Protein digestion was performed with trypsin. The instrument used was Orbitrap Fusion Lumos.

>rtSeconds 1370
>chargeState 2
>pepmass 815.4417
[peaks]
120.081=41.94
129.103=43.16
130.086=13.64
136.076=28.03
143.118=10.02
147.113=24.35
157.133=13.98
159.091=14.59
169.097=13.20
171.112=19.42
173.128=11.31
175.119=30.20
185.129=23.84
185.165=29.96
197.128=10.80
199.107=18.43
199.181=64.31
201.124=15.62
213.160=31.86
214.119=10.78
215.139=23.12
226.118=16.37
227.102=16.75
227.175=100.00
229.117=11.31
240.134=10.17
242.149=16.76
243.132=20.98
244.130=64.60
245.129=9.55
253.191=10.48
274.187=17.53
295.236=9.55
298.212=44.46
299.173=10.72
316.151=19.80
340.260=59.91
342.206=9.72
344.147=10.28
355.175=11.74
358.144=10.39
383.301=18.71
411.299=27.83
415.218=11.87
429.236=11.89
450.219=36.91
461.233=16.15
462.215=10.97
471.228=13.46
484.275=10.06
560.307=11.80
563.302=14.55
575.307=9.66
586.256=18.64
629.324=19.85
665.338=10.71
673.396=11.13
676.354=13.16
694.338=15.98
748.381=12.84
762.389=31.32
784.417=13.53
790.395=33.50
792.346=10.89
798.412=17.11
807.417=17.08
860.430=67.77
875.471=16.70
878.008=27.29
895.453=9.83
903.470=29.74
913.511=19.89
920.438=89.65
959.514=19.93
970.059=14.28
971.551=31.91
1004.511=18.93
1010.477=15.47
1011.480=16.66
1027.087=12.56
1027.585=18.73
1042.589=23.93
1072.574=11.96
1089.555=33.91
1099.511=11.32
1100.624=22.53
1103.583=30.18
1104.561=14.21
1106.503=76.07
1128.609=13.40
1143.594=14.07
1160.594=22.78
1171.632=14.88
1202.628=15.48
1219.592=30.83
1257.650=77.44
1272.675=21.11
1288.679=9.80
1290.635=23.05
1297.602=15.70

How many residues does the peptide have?
Its length is 15 residues.

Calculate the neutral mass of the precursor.
A neutral mass of 1628.869 Da follows from (m/z − 1.00728) × 2.

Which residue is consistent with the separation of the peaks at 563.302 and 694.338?
The two peaks differ by 131.036; this matches methionine (M), residue mass 131.040.

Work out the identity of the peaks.
147.113: y1
450.219: y4
563.302: y5
694.338: y6
920.438: y8
1106.503: y10
1219.592: y11
1290.635: y12
227.175: b2
340.260: b3
411.299: b4
129.103: y1-H2O
130.086: y1-NH3
199.181: a2
383.301: a4
242.149: int(AIG)
298.212: int(LLA)
358.144: int(PEM)
471.228: int(PEMI)
586.256: int(PEMID)

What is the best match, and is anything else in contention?
  LLLAIGEPEMIDTSK (prob. 0.99)

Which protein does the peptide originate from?
Serine/threonine kinase YeaG (VC_1872, Q9KQX5), residues 42 to 56.